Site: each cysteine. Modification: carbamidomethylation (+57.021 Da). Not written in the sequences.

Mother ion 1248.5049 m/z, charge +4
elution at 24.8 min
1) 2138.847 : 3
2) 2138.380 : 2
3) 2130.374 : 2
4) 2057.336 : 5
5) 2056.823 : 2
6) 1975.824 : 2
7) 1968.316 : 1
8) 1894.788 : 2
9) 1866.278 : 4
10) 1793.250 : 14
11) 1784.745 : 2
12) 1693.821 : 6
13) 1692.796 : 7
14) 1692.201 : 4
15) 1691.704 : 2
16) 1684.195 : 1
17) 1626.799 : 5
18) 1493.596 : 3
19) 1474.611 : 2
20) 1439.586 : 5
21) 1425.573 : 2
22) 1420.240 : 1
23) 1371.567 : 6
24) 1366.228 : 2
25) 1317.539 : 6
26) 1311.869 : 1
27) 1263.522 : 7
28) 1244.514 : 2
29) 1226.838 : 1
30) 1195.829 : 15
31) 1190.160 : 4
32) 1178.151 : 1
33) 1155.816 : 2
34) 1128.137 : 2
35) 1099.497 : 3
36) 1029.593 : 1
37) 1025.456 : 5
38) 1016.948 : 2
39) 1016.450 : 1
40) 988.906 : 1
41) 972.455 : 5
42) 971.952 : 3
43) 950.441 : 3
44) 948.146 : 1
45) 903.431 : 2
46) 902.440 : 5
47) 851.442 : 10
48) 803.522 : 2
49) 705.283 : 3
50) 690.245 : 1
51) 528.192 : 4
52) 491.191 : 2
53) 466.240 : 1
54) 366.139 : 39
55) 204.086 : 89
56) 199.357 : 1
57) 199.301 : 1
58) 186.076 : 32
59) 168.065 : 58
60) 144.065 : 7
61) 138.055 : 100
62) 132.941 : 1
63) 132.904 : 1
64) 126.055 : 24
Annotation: -
Possible peptides: unassigned
Precursor neutral mass: 4989.990 Da

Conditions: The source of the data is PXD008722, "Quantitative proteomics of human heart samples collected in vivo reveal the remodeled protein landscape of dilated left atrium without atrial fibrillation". The sample was obtained from Homo sapiens. Experimental condition: material: right atrium biopsy; clinical group: mitral valve regurgitation; fraction: 8. Protein digestion was performed with trypsin. Spectra from Q Exactive, fragmentation method HCD.